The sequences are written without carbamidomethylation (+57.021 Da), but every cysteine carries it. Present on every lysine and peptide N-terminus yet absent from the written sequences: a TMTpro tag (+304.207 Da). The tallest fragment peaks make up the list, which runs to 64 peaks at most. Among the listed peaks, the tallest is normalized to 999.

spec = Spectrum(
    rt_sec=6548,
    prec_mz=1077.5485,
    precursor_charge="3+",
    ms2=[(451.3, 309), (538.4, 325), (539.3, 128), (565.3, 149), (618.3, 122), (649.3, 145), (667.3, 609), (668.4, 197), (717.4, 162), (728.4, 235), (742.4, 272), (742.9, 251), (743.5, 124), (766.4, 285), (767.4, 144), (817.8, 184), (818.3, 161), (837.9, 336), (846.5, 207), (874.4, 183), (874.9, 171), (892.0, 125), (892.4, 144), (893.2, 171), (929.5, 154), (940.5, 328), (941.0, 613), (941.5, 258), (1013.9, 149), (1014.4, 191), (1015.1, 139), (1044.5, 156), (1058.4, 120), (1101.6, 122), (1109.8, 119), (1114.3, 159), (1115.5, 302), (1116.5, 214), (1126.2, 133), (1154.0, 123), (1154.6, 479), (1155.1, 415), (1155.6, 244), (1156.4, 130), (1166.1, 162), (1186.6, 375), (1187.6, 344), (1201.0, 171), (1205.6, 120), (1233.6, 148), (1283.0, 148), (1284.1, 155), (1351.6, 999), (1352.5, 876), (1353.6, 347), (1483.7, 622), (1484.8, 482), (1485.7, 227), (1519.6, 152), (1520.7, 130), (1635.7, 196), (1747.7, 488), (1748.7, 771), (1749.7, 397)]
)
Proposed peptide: LAEVENDEM(ox)PADLPSLAADYVESK (confidence 99%)
Modified residues: oxidation on M9 | Elemental formula: C128[13C]14H226N28[15N]4O50S | Precursor error: +1.2 ppm | Specificity: one end was not made by the enzyme | Order not shown by the fragments: L1-E3, N6-M9, P14-L16
What each peak is:
451.3  y1
538.4  y2
539.3  y2 iso1
618.3  b3
649.3  y3-H2O
667.3  y3
668.4  y3 iso1
717.4  b4
742.4  y11++
766.4  y4
767.4  y4 iso1
817.8  b12++
846.5  b5
874.4  b13++
892.4  y14++
929.5  y5
941.0  y15++
1013.9  y16++ or b16-H2O++
1044.5  y6
1058.4  b17++ or b7-NH3
1115.5  y7
1116.5  y7 iso1
1186.6  y8
1187.6  y8 iso1
1233.6  b20++
1283.0  b21++
1351.6  b9
1352.5  b9 iso1
1483.7  y11
1484.8  y11 iso1
1519.6  b11
1520.7  b11 iso1
1747.7  b13

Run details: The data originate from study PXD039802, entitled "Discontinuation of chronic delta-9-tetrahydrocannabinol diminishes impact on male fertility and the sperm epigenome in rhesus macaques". The sample is from Macaca mulatta. Conditions of this sample: run type: fraction series; material: seminal fluid; mixed conditions: pre-THC, moderate THC, heavy THC and post-discontinuation samples plus pooled reference. The protein sample was treated with trypsin for digestion. Source instrument: Orbitrap Fusion. Fragment m/z values are accurate only to about 0.5.